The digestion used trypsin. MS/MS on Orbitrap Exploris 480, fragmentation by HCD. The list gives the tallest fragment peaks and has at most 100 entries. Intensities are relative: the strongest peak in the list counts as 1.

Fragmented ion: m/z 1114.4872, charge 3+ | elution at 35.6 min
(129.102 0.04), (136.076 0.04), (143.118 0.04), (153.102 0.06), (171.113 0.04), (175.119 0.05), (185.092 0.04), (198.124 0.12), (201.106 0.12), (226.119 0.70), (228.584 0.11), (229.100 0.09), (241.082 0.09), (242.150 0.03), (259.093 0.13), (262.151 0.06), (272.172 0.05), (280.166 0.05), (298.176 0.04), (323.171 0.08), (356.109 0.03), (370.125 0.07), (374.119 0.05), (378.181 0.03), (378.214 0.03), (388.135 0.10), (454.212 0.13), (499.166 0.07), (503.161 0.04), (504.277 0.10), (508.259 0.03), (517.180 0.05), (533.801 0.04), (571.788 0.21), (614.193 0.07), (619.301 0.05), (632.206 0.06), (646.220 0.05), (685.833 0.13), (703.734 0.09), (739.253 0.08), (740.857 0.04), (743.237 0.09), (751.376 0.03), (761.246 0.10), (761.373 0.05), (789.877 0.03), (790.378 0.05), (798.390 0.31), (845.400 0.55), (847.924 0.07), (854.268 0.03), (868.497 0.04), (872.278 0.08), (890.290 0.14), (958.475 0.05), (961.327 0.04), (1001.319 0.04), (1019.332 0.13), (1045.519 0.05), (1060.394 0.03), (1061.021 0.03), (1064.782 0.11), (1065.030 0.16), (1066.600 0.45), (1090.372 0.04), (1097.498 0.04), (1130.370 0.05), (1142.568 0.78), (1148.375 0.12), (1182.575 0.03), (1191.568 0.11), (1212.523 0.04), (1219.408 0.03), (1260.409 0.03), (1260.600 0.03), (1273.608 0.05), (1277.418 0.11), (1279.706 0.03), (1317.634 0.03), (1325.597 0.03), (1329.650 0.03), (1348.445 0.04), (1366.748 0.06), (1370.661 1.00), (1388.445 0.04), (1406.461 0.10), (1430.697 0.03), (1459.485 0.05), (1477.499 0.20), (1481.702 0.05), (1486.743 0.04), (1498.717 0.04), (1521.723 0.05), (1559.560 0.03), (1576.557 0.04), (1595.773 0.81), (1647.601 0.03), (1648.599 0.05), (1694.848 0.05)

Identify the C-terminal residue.
Arginine, written R.

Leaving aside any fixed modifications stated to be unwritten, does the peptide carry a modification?
Modifications to report: none.

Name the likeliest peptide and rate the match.
* EEEDEEEEEEEAVAVPQPMPSIPEDLESR - near certain, 99%

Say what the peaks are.
143.118: int AV-CO | 171.113: int AV | 175.119: y1 | 185.092: int PS | 198.124: int PQ-CO | 201.106: int PM-CO | 226.119: int PQ | 229.100: int PM | 241.082: b2-H2O | 242.150: int AVA | 259.093: b2 | 262.151: y2 | 280.166: int PSI-H2O | 298.176: int PSI | 323.171: int PQP | 356.109: int EED-H2O | 370.125: b3-H2O | 374.119: int EED | 388.135: b3 | 454.212: int PQPM | 503.161: b4 | 504.277: y4 | 517.180: int EEEE | 571.788: y10 2+ | 614.193: b5-H2O | 619.301: y5 | 632.206: b5 | 685.833: y12 2+ | 740.857: y13-H2O 2+ | 743.237: b6-H2O | 761.246: b6 | 789.877: y14-NH3 2+ | 790.378: y14-NH3 2+ iso1 | 798.390: y14 2+ | 845.400: y7 | 847.924: y15 2+ | 872.278: b7-H2O | 890.290: b7 | 958.475: y8 | 1001.319: b8-H2O | 1019.332: b8 | 1045.519: y9 | 1130.370: b9-H2O | 1142.568: y10 | 1148.375: b9 | 1273.608: y11 | 1277.418: b10 | 1370.661: y12 | 1388.445: b11-H2O | 1406.461: b11 | 1459.485: b12-H2O | 1477.499: b12 | 1481.702: y13-NH3 | 1498.717: y13 | 1576.557: b13 | 1595.773: y14 | 1647.601: b14 | 1648.599: b14 iso1 | 1694.848: y15

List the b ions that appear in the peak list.
b2, b3, b4, b5, b6, b7, b8, b9, b10, b11, b12, b13 and b14.